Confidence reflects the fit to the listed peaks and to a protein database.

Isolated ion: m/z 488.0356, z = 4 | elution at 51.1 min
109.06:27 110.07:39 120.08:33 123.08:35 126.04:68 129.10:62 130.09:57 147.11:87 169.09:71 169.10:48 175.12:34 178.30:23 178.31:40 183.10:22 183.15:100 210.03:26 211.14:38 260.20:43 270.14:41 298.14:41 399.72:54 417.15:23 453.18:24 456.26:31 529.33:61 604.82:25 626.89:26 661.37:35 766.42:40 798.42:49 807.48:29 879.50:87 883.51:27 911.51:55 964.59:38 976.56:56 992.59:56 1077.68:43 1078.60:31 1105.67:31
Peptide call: LRDYLHLPAEIVPATLK 0.90
Modified residues: none; Formula: C91H149N23O24; Calculated monoisotopic mass: 1948.1146 Da; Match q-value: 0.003; Protein match: Plectin/eS10 N-terminal domain-containing protein (O3P69_016606, A0AAW0SY20); Neutral mass: 1948.113 Da; Cleavage: one end was not made by the enzyme; Order taken from the database: L1-L5, P8-E10, I11-V12, P13-T15
Marked peaks:
m/z 110.07: imm. H
m/z 129.10: y1-H2O
m/z 130.09: y1-NH3
m/z 147.11: y1
m/z 260.20: y2
m/z 270.14: int. PAT
m/z 298.14: int. PAE
m/z 399.72: b6++
m/z 456.26: b7++
m/z 529.33: y5
m/z 604.82: b10++
m/z 661.37: b5
m/z 798.42: b6
m/z 883.51: a7
m/z 911.51: b7

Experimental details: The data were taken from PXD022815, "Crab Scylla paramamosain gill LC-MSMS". The analysed material came from Scylla paramamosain. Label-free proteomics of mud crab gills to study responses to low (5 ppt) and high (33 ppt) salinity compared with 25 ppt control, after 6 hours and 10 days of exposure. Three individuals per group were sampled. The proteins underwent trypsin digestion. The mass spectrometer used was Orbitrap Fusion Lumos, with HCD as the fragmentation method.